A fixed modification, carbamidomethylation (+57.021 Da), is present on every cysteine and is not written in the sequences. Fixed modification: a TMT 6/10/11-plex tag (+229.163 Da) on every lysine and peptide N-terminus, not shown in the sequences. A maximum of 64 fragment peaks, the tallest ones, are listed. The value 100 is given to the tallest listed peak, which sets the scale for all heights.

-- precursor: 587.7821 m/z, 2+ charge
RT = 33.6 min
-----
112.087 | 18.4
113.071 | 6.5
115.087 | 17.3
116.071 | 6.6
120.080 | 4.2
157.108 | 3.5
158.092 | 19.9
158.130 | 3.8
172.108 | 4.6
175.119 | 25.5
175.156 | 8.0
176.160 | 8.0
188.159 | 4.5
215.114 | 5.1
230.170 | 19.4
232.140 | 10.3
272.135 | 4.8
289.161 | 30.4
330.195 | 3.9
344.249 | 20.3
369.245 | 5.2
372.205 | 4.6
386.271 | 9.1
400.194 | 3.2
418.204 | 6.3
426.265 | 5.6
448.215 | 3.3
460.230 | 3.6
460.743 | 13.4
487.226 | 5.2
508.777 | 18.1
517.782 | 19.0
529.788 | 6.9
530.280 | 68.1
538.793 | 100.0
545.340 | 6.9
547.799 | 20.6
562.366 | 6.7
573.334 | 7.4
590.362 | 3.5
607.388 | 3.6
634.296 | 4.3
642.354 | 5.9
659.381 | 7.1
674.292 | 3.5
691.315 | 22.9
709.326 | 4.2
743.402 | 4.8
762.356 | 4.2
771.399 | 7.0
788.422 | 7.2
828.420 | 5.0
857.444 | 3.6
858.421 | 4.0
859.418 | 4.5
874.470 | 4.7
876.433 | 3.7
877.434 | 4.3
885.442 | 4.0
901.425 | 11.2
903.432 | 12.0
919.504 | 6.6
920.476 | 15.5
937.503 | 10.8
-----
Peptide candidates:
1) RGFS[+79.9663]EGGR, confident
Modifications: phosphorylation on S4; Molecular formula: C43[13C]4H77N15[15N]O17P; Monoisotopic mass: 1173.5495 Da; Backbone bonds with an ion: 6 of 7; Species: Homo sapiens; Neutral mass: 1173.550 Da; Order not shown by the fragments: G2-F3
Peak assignments: 112.087 [imm. R-NH3], 120.080 [imm. F], 157.108 [y1-H2O], 158.092 [y1-NH3], 175.119 [y1], 215.114 [y2-NH3], 230.170 [whole tag], 232.140 [y2], 272.135 [y3-NH3], 289.161 [y3], 330.195 [b4-H3PO4(2+)], 386.271 [b1], 400.194 [y4-H2O], 418.204 [y4], 426.265 [b2-NH3], 487.226 [y5-H3PO4], 538.793 [precursor-H3PO4(2+)], 562.366 [a3], 573.334 [b3-NH3], 590.362 [b3], 634.296 [y6-H3PO4], 659.381 [b4-H3PO4], 691.315 [y7-H3PO4], 788.422 [b5-H3PO4]

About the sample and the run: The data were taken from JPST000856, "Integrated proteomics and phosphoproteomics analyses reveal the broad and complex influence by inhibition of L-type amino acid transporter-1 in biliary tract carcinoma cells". The analysed material came from Homo sapiens. Experimental condition: strain: KKU-213; material: biliary tract cancer cells; extract: IMAC phosphopeptide enrichment. Protein digestion was performed with trypsin. Instrument used: Q Exactive.